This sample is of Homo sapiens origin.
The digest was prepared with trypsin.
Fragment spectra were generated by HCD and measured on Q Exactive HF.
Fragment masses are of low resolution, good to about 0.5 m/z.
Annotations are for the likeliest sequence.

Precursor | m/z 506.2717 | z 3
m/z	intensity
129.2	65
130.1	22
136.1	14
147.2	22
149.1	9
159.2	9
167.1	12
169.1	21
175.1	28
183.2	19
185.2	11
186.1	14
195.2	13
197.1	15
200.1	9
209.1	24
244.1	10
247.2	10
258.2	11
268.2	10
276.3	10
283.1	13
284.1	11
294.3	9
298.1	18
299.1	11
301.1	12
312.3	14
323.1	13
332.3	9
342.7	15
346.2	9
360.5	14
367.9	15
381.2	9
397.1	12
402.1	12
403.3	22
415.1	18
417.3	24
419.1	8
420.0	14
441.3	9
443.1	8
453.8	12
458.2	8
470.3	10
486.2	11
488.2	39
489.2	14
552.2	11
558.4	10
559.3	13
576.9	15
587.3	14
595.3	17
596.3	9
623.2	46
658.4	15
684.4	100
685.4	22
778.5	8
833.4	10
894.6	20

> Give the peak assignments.
175.1 y1+ +R, 417.3 y3+ +LE, 488.2 y4+ +A, 587.3 y5+ +V, 294.3 y5++, 684.4 y6+ +P, 342.7 y6++, 894.6 y8+ +PL, 209.1 b2+ +AH, 323.1 b3+ +N, 486.2 b4+ +Y, 623.2 b5+ +H, 312.3 b5++, 833.4 b7+ +PL, 595.3 a5+, 136.1 immonium Y, 489.2 y4+ 13C, 685.4 y6+ 13C

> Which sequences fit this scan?
AHNYHPLPVALER
Match confidence: 0.99
Lower-ranked matches: none

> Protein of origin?
Ornithine aminotransferase, mitochondrial (OAT, P04181), residues 52 to 64.

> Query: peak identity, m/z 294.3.
The m/z 294.3 peak is y5++, meaning the last 5 residues (VALER), charge 2+.